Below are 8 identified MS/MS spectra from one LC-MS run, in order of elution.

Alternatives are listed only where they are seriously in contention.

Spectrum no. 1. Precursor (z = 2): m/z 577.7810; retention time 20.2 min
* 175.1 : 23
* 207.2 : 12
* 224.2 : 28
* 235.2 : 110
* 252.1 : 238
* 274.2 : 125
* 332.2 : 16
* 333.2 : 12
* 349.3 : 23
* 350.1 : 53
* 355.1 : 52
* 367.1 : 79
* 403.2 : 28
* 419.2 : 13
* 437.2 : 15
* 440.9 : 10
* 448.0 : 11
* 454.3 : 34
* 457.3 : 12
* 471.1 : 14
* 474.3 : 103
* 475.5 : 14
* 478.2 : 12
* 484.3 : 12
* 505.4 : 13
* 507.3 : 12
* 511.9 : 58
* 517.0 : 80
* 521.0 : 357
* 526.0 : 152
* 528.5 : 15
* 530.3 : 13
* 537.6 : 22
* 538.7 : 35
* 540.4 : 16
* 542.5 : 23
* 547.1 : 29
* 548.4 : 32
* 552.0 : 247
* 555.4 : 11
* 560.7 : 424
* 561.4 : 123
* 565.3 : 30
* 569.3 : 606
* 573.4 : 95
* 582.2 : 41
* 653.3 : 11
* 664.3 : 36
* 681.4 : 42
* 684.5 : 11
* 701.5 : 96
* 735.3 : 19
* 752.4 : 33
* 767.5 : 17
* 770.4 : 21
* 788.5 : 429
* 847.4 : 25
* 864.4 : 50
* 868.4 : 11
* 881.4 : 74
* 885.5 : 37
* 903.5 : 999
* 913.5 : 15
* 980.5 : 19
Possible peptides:
1. NHDSQVAEVR (99%)
Elemental formula: C46H75N17O18
Monoisotopic mass: 1153.5476 Da
Mass error: -0.1 ppm
Matched peaks:
* 175.1 : 23 y1
* 207.2 : 12 unknown
* 224.2 : 28 a2
* 235.2 : 110 b2-NH3
* 252.1 : 238 b2
* 274.2 : 125 y2
* 332.2 : 16 unknown
* 333.2 : 12 unknown
* 349.3 : 23 unknown
* 350.1 : 53 b3-NH3
* 355.1 : 52 unknown
* 367.1 : 79 b3
* 403.2 : 28 y3
* 419.2 : 13 unknown
* 437.2 : 15 unknown
* 440.9 : 10 unknown
* 448.0 : 11 unknown
* 454.3 : 34 b4
* 457.3 : 12 unknown
* 471.1 : 14 unknown
* 474.3 : 103 y4
* 475.5 : 14 y4 iso1
* 478.2 : 12 unknown
* 484.3 : 12 unknown
* 505.4 : 13 unknown
* 507.3 : 12 unknown
* 511.9 : 58 unknown
* 517.0 : 80 unknown
* 521.0 : 357 y9^2+
* 526.0 : 152 unknown
* 528.5 : 15 unknown
* 530.3 : 13 unknown
* 537.6 : 22 unknown
* 538.7 : 35 unknown
* 540.4 : 16 unknown
* 542.5 : 23 unknown
* 547.1 : 29 unknown
* 548.4 : 32 unknown
* 552.0 : 247 unknown
* 555.4 : 11 unknown
* 560.7 : 424 unknown
* 561.4 : 123 unknown
* 565.3 : 30 b5-NH3
* 569.3 : 606 precursor-H2O^2+
* 573.4 : 95 y5
* 582.2 : 41 b5
* 653.3 : 11 unknown
* 664.3 : 36 b6-NH3
* 681.4 : 42 b6
* 684.5 : 11 unknown
* 701.5 : 96 y6
* 735.3 : 19 unknown
* 752.4 : 33 b7
* 767.5 : 17 unknown
* 770.4 : 21 y7-H2O
* 788.5 : 429 y7
* 847.4 : 25 unknown
* 864.4 : 50 b8-NH3
* 868.4 : 11 unknown
* 881.4 : 74 b8
* 885.5 : 37 y8-H2O
* 903.5 : 999 y8
* 913.5 : 15 unknown
* 980.5 : 19 unknown

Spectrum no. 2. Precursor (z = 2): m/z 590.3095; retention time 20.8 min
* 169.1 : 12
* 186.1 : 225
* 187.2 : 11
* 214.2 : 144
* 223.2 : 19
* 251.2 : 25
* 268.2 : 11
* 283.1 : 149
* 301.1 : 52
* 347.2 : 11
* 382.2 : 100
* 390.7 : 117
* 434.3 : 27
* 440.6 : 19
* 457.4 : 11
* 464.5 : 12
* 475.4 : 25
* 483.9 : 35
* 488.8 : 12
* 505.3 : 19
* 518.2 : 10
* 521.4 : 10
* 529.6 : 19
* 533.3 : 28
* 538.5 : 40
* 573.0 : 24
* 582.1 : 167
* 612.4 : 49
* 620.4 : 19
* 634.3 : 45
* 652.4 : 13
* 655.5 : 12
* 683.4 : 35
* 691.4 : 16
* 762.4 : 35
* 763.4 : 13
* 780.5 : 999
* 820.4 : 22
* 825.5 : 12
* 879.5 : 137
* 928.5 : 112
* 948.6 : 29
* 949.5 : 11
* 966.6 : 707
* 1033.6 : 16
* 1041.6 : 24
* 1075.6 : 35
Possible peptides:
1. NVSVPAHQAEK (99%)
Elemental formula: C50H82N16O17
Monoisotopic mass: 1178.6044 Da
Mass error: +0.1 ppm
Matched peaks:
* 169.1 : 12 unknown
* 186.1 : 225 a2
* 187.2 : 11 unknown
* 214.2 : 144 b2
* 223.2 : 19 unknown
* 251.2 : 25 unknown
* 268.2 : 11 unknown
* 283.1 : 149 b3-H2O
* 301.1 : 52 b3
* 347.2 : 11 y3
* 382.2 : 100 b4-H2O
* 390.7 : 117 y7^2+
* 434.3 : 27 unknown
* 440.6 : 19 unknown
* 457.4 : 11 unknown
* 464.5 : 12 unknown
* 475.4 : 25 y4
* 483.9 : 35 y9^2+
* 488.8 : 12 unknown
* 505.3 : 19 unknown
* 518.2 : 10 unknown
* 521.4 : 10 unknown
* 529.6 : 19 unknown
* 533.3 : 28 y10^2+
* 538.5 : 40 unknown
* 573.0 : 24 unknown
* 582.1 : 167 precursor-NH3^2+
* 612.4 : 49 y5
* 620.4 : 19 unknown
* 634.3 : 45 unknown
* 652.4 : 13 unknown
* 655.5 : 12 unknown
* 683.4 : 35 y6
* 691.4 : 16 unknown
* 762.4 : 35 y7-H2O
* 763.4 : 13 unknown
* 780.5 : 999 y7
* 820.4 : 22 unknown
* 825.5 : 12 unknown
* 879.5 : 137 y8
* 928.5 : 112 unknown
* 948.6 : 29 y9-H2O
* 949.5 : 11 unknown
* 966.6 : 707 y9
* 1033.6 : 16 unknown
* 1041.6 : 24 unknown
* 1075.6 : 35 unknown

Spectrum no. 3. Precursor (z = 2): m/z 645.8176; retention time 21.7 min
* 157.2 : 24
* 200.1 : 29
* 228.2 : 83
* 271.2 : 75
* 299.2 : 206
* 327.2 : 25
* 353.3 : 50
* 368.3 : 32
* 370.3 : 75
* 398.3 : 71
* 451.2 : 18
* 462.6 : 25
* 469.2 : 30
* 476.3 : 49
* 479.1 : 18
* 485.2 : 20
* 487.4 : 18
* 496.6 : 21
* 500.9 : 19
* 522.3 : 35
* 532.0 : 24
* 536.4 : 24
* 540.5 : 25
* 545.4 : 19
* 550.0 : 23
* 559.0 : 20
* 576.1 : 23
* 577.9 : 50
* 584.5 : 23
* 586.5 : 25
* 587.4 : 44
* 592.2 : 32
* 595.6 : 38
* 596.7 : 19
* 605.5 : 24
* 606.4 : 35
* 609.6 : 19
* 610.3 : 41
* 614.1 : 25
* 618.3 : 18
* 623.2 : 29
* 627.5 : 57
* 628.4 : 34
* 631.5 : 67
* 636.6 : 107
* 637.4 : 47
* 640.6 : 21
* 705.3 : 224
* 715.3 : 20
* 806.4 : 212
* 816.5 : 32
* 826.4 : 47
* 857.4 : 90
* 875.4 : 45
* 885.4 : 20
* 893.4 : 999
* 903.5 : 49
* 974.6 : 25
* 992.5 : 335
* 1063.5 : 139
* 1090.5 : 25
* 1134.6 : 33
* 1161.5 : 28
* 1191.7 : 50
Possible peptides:
1. VGAAVSTGGDTEAR (99%)
Elemental formula: C51H87N17O22
Monoisotopic mass: 1289.6212 Da
Mass error: -0.4 ppm
Matched peaks:
* 157.2 : 24 unknown
* 200.1 : 29 a3
* 228.2 : 83 b3
* 271.2 : 75 a4
* 299.2 : 206 b4
* 327.2 : 25 unknown
* 353.3 : 50 y7^2+
* 368.3 : 32 unknown
* 370.3 : 75 a5
* 398.3 : 71 b5
* 451.2 : 18 unknown
* 462.6 : 25 unknown
* 469.2 : 30 unknown
* 476.3 : 49 y4
* 479.1 : 18 unknown
* 485.2 : 20 unknown
* 487.4 : 18 unknown
* 496.6 : 21 unknown
* 500.9 : 19 unknown
* 522.3 : 35 unknown
* 532.0 : 24 unknown
* 536.4 : 24 unknown
* 540.5 : 25 unknown
* 545.4 : 19 unknown
* 550.0 : 23 unknown
* 559.0 : 20 unknown
* 576.1 : 23 unknown
* 577.9 : 50 unknown
* 584.5 : 23 unknown
* 586.5 : 25 b7
* 587.4 : 44 unknown
* 592.2 : 32 unknown
* 595.6 : 38 unknown
* 596.7 : 19 unknown
* 605.5 : 24 unknown
* 606.4 : 35 unknown
* 609.6 : 19 unknown
* 610.3 : 41 unknown
* 614.1 : 25 unknown
* 618.3 : 18 unknown
* 623.2 : 29 unknown
* 627.5 : 57 unknown
* 628.4 : 34 unknown
* 631.5 : 67 unknown
* 636.6 : 107 precursor-H2O^2+
* 637.4 : 47 unknown
* 640.6 : 21 unknown
* 705.3 : 224 y7
* 715.3 : 20 unknown
* 806.4 : 212 y8
* 816.5 : 32 unknown
* 826.4 : 47 unknown
* 857.4 : 90 unknown
* 875.4 : 45 y9-H2O
* 885.4 : 20 unknown
* 893.4 : 999 y9
* 903.5 : 49 unknown
* 974.6 : 25 unknown
* 992.5 : 335 y10
* 1063.5 : 139 y11
* 1090.5 : 25 unknown
* 1134.6 : 33 y12
* 1161.5 : 28 unknown
* 1191.7 : 50 y13

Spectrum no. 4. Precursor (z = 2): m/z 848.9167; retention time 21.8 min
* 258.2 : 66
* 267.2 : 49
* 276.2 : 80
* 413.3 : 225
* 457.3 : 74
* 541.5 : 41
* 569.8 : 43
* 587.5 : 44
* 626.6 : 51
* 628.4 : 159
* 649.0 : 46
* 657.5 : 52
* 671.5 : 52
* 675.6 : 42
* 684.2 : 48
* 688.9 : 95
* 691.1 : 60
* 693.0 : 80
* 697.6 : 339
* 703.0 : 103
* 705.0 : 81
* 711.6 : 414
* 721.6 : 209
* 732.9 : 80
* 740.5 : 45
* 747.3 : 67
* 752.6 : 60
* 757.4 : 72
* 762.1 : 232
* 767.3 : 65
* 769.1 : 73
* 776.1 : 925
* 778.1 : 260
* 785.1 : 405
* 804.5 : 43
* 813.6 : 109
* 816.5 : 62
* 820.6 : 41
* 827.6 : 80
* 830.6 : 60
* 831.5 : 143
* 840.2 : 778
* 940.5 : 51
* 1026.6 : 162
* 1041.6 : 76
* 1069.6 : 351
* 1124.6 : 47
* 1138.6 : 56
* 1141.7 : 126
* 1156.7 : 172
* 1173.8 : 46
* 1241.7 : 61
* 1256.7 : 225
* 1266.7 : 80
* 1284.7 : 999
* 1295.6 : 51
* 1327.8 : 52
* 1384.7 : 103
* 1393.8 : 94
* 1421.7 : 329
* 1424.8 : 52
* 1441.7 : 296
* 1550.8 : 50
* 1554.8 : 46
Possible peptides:
1. AALGGGEDRIESQHEK (99%)
Elemental formula: C69H113N23O27
Monoisotopic mass: 1695.8176 Da
Mass error: +0.7 ppm
Matched peaks:
* 258.2 : 66 y2-H2O
* 267.2 : 49 unknown
* 276.2 : 80 y2
* 413.3 : 225 y3
* 457.3 : 74 unknown
* 541.5 : 41 y4
* 569.8 : 43 unknown
* 587.5 : 44 unknown
* 626.6 : 51 unknown
* 628.4 : 159 y5
* 649.0 : 46 unknown
* 657.5 : 52 unknown
* 671.5 : 52 unknown
* 675.6 : 42 unknown
* 684.2 : 48 unknown
* 688.9 : 95 unknown
* 691.1 : 60 unknown
* 693.0 : 80 y12^2+
* 697.6 : 339 unknown
* 703.0 : 103 unknown
* 705.0 : 81 unknown
* 711.6 : 414 b14^2+
* 721.6 : 209 y13^2+
* 732.9 : 80 unknown
* 740.5 : 45 y6-NH3
* 747.3 : 67 unknown
* 752.6 : 60 unknown
* 757.4 : 72 y6
* 762.1 : 232 unknown
* 767.3 : 65 unknown
* 769.1 : 73 unknown
* 776.1 : 925 b15^2+
* 778.1 : 260 y14^2+
* 785.1 : 405 unknown
* 804.5 : 43 y15-H2O^2+
* 813.6 : 109 y15^2+
* 816.5 : 62 unknown
* 820.6 : 41 unknown
* 827.6 : 80 b9
* 830.6 : 60 unknown
* 831.5 : 143 unknown
* 840.2 : 778 precursor-H2O^2+
* 940.5 : 51 b10
* 1026.6 : 162 y8
* 1041.6 : 76 a11
* 1069.6 : 351 b11
* 1124.6 : 47 y9-NH3
* 1138.6 : 56 b12-H2O
* 1141.7 : 126 y9
* 1156.7 : 172 b12
* 1173.8 : 46 unknown
* 1241.7 : 61 unknown
* 1256.7 : 225 a13
* 1266.7 : 80 b13-H2O
* 1284.7 : 999 b13
* 1295.6 : 51 unknown
* 1327.8 : 52 y11
* 1384.7 : 103 y12
* 1393.8 : 94 a14
* 1421.7 : 329 b14
* 1424.8 : 52 y13-NH3
* 1441.7 : 296 y13
* 1550.8 : 50 b15
* 1554.8 : 46 y14

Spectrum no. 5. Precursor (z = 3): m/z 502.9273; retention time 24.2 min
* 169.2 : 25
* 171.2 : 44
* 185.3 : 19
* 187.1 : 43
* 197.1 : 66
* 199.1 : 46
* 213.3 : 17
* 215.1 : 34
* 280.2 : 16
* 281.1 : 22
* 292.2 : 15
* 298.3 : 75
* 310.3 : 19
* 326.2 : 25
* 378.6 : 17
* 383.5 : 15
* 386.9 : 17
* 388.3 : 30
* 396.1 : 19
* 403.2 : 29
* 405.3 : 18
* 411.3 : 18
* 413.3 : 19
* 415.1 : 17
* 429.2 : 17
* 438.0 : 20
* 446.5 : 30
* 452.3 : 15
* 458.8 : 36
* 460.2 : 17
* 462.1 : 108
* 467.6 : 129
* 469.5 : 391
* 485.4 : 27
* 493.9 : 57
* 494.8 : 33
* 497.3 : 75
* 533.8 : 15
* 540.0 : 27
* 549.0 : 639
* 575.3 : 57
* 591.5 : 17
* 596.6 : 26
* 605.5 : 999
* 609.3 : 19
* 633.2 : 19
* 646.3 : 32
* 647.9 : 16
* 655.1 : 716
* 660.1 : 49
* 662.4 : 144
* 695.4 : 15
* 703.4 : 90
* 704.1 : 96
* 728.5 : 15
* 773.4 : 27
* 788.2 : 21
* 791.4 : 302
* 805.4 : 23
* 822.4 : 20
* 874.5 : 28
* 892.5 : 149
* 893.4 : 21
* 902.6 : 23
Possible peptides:
1. TPVIYQAGSSDRGR (99%)
Elemental formula: C63H103N21O22
Monoisotopic mass: 1505.7587 Da
Mass error: +0.9 ppm
Matched peaks:
* 169.2 : 25 unknown
* 171.2 : 44 a2
* 185.3 : 19 unknown
* 187.1 : 43 unknown
* 197.1 : 66 unknown
* 199.1 : 46 b2
* 213.3 : 17 unknown
* 215.1 : 34 unknown
* 280.2 : 16 unknown
* 281.1 : 22 unknown
* 292.2 : 15 unknown
* 298.3 : 75 b3
* 310.3 : 19 unknown
* 326.2 : 25 unknown
* 378.6 : 17 unknown
* 383.5 : 15 unknown
* 386.9 : 17 unknown
* 388.3 : 30 y3
* 396.1 : 19 unknown
* 403.2 : 29 y8^2+
* 405.3 : 18 unknown
* 411.3 : 18 unknown
* 413.3 : 19 unknown
* 415.1 : 17 unknown
* 429.2 : 17 unknown
* 438.0 : 20 unknown
* 446.5 : 30 unknown
* 452.3 : 15 unknown
* 458.8 : 36 unknown
* 460.2 : 17 unknown
* 462.1 : 108 unknown
* 467.6 : 129 y9^2+
* 469.5 : 391 y13^3+
* 485.4 : 27 y4-H2O
* 493.9 : 57 unknown
* 494.8 : 33 unknown
* 497.3 : 75 unknown
* 533.8 : 15 unknown
* 540.0 : 27 unknown
* 549.0 : 639 y10^2+
* 575.3 : 57 unknown
* 591.5 : 17 unknown
* 596.6 : 26 unknown
* 605.5 : 999 y11^2+
* 609.3 : 19 unknown
* 633.2 : 19 unknown
* 646.3 : 32 unknown
* 647.9 : 16 unknown
* 655.1 : 716 y12^2+
* 660.1 : 49 unknown
* 662.4 : 144 unknown
* 695.4 : 15 unknown
* 703.4 : 90 y13^2+
* 704.1 : 96 unknown
* 728.5 : 15 unknown
* 773.4 : 27 b7
* 788.2 : 21 unknown
* 791.4 : 302 unknown
* 805.4 : 23 y8
* 822.4 : 20 unknown
* 874.5 : 28 unknown
* 892.5 : 149 unknown
* 893.4 : 21 unknown
* 902.6 : 23 unknown

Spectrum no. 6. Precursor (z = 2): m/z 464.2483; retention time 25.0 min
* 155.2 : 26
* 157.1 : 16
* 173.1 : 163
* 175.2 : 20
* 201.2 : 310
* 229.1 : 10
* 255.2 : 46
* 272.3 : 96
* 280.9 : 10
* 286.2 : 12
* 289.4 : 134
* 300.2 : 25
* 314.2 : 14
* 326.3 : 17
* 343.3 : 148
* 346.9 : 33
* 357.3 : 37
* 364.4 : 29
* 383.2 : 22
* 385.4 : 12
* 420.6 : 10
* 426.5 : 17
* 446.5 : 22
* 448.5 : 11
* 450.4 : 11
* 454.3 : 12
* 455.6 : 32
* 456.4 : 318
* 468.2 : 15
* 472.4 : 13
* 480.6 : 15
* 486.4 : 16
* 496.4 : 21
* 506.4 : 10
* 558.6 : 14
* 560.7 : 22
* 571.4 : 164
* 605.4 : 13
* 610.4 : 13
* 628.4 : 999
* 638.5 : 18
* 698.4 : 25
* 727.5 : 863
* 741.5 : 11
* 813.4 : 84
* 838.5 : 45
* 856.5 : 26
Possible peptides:
1. AEVGDIAPR (99%)
Elemental formula: C39H66N12O14
Monoisotopic mass: 926.4821 Da
Mass error: -0.1 ppm
Matched peaks:
* 155.2 : 26 unknown
* 157.1 : 16 unknown
* 173.1 : 163 a2
* 175.2 : 20 unknown
* 201.2 : 310 b2
* 229.1 : 10 unknown
* 255.2 : 46 y2-NH3
* 272.3 : 96 y2 or a3
* 280.9 : 10 unknown
* 286.2 : 12 unknown
* 289.4 : 134 unknown
* 300.2 : 25 b3
* 314.2 : 14 unknown
* 326.3 : 17 unknown
* 343.3 : 148 y3
* 346.9 : 33 unknown
* 357.3 : 37 b4
* 364.4 : 29 y7^2+
* 383.2 : 22 unknown
* 385.4 : 12 unknown
* 420.6 : 10 unknown
* 426.5 : 17 unknown
* 446.5 : 22 unknown
* 448.5 : 11 unknown
* 450.4 : 11 unknown
* 454.3 : 12 unknown
* 455.6 : 32 unknown
* 456.4 : 318 y4
* 468.2 : 15 unknown
* 472.4 : 13 unknown
* 480.6 : 15 unknown
* 486.4 : 16 unknown
* 496.4 : 21 unknown
* 506.4 : 10 unknown
* 558.6 : 14 unknown
* 560.7 : 22 unknown
* 571.4 : 164 y5
* 605.4 : 13 unknown
* 610.4 : 13 unknown
* 628.4 : 999 y6
* 638.5 : 18 unknown
* 698.4 : 25 unknown
* 727.5 : 863 y7
* 741.5 : 11 unknown
* 813.4 : 84 unknown
* 838.5 : 45 y8-H2O
* 856.5 : 26 y8

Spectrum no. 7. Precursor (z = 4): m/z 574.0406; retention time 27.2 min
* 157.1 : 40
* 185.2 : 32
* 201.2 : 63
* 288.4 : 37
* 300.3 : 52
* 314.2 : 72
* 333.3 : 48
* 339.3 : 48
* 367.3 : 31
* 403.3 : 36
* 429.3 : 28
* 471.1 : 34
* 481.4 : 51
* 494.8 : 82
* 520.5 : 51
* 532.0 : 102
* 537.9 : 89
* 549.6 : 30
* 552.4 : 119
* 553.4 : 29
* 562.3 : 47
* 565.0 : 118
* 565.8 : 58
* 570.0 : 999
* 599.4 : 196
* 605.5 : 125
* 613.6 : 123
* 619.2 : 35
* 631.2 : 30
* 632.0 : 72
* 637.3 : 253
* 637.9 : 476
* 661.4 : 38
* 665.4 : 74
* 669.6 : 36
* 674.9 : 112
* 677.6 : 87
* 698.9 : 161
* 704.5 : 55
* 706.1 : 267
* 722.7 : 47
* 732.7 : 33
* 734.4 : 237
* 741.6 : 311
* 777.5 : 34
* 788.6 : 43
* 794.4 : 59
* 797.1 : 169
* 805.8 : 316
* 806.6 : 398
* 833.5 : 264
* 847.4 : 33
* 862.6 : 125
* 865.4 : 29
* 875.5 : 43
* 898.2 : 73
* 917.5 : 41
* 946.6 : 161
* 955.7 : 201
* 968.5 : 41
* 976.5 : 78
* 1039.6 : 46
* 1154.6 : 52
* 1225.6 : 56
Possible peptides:
1. QAAIDAIEAGKADAYTENKGTR (99%)
Elemental formula: C96H157N29O36
Monoisotopic mass: 2292.1346 Da
Mass error: -0.6 ppm
Matched peaks:
* 157.1 : 40 y1-H2O
* 185.2 : 32 unknown
* 201.2 : 63 unknown
* 288.4 : 37 y5^2+
* 300.3 : 52 unknown
* 314.2 : 72 unknown
* 333.3 : 48 y3
* 339.3 : 48 unknown
* 367.3 : 31 b4-NH3
* 403.3 : 36 unknown
* 429.3 : 28 unknown
* 471.1 : 34 unknown
* 481.4 : 51 unknown
* 494.8 : 82 y14^3+
* 520.5 : 51 y9^2+
* 532.0 : 102 unknown
* 537.9 : 89 y15^3+
* 549.6 : 30 unknown
* 552.4 : 119 b6-H2O
* 553.4 : 29 b6-H2O iso1
* 562.3 : 47 unknown
* 565.0 : 118 unknown
* 565.8 : 58 unknown
* 570.0 : 999 unknown
* 599.4 : 196 y17^3+
* 605.5 : 125 unknown
* 613.6 : 123 y11^2+
* 619.2 : 35 unknown
* 631.2 : 30 unknown
* 632.0 : 72 unknown
* 637.3 : 253 y18^3+
* 637.9 : 476 unknown
* 661.4 : 38 unknown
* 665.4 : 74 b7-H2O
* 669.6 : 36 unknown
* 674.9 : 112 unknown
* 677.6 : 87 y12^2+
* 698.9 : 161 y20^3+
* 704.5 : 55 y6
* 706.1 : 267 y13^2+
* 722.7 : 47 unknown
* 732.7 : 33 unknown
* 734.4 : 237 unknown
* 741.6 : 311 y14^2+
* 777.5 : 34 unknown
* 788.6 : 43 unknown
* 794.4 : 59 b8-H2O
* 797.1 : 169 y15-H2O^2+
* 805.8 : 316 y15^2+
* 806.6 : 398 unknown
* 833.5 : 264 unknown
* 847.4 : 33 unknown
* 862.6 : 125 y16^2+
* 865.4 : 29 b9-H2O
* 875.5 : 43 unknown
* 898.2 : 73 y17^2+
* 917.5 : 41 unknown
* 946.6 : 161 y18-H2O^2+
* 955.7 : 201 y18^2+
* 968.5 : 41 y8
* 976.5 : 78 unknown
* 1039.6 : 46 y9
* 1154.6 : 52 y10
* 1225.6 : 56 y11

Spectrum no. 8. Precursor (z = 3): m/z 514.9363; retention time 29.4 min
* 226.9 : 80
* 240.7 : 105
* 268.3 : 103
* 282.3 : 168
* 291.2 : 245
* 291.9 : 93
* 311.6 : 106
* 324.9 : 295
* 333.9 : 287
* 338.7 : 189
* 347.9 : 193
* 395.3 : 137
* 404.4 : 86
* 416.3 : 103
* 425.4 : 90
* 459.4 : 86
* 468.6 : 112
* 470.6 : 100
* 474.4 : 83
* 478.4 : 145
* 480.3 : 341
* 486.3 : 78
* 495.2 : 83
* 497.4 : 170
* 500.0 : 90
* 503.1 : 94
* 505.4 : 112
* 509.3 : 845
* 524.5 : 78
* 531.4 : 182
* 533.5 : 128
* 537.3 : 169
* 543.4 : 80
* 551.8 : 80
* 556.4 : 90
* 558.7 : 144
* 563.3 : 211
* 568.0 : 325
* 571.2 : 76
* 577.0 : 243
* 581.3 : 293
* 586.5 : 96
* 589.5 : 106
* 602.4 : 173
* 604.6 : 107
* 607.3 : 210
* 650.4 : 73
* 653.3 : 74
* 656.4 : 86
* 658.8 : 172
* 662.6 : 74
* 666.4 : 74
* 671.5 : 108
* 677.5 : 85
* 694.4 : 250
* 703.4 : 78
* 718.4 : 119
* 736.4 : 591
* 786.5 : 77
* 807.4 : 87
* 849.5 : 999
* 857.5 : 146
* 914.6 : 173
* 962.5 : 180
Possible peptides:
1. DRAHTIIEESMLK (99%)
Elemental formula: C65H111N19O22S
Monoisotopic mass: 1541.7872 Da
Mass error: -0.1 ppm
Matched peaks:
* 226.9 : 80 unknown
* 240.7 : 105 b4^2+
* 268.3 : 103 unknown
* 282.3 : 168 unknown
* 291.2 : 245 b5^2+
* 291.9 : 93 unknown
* 311.6 : 106 unknown
* 324.9 : 295 unknown
* 333.9 : 287 unknown
* 338.7 : 189 unknown
* 347.9 : 193 b6^2+
* 395.3 : 137 unknown
* 404.4 : 86 b7^2+
* 416.3 : 103 unknown
* 425.4 : 90 y7^2+
* 459.4 : 86 unknown
* 468.6 : 112 unknown
* 470.6 : 100 unknown
* 474.4 : 83 unknown
* 478.4 : 145 y4
* 480.3 : 341 b4
* 486.3 : 78 unknown
* 495.2 : 83 unknown
* 497.4 : 170 unknown
* 500.0 : 90 unknown
* 503.1 : 94 unknown
* 505.4 : 112 unknown
* 509.3 : 845 precursor-H2O^3+
* 524.5 : 78 b9-H2O^2+
* 531.4 : 182 unknown
* 533.5 : 128 b9^2+
* 537.3 : 169 unknown
* 543.4 : 80 unknown
* 551.8 : 80 unknown
* 556.4 : 90 unknown
* 558.7 : 144 unknown
* 563.3 : 211 b5-H2O
* 568.0 : 325 b10-H2O^2+
* 571.2 : 76 unknown
* 577.0 : 243 b10^2+
* 581.3 : 293 b5
* 586.5 : 96 unknown
* 589.5 : 106 unknown
* 602.4 : 173 unknown
* 604.6 : 107 unknown
* 607.3 : 210 y5
* 650.4 : 73 unknown
* 653.3 : 74 unknown
* 656.4 : 86 unknown
* 658.8 : 172 unknown
* 662.6 : 74 unknown
* 666.4 : 74 a6
* 671.5 : 108 unknown
* 677.5 : 85 unknown
* 694.4 : 250 b6
* 703.4 : 78 unknown
* 718.4 : 119 unknown
* 736.4 : 591 y6
* 786.5 : 77 unknown
* 807.4 : 87 b7
* 849.5 : 999 y7
* 857.5 : 146 unknown
* 914.6 : 173 unknown
* 962.5 : 180 y8

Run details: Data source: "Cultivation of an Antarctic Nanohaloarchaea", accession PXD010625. Recorded for this sample: run type: fraction series; organism: Candidatus Nanohaloarchaeum antarcticus with Halorubrum lacusprofundi (enrichment co-culture); material: cells (whole cell protein extract); extract: SDS-PAGE gel slice, in-gel trypsin digest; fraction: gel slice 52-95 kDa. Proteins were digested with trypsin. Mass spectrometer used: Orbitrap Fusion Lumos. The fragment scans are low resolution (about ±0.5 m/z).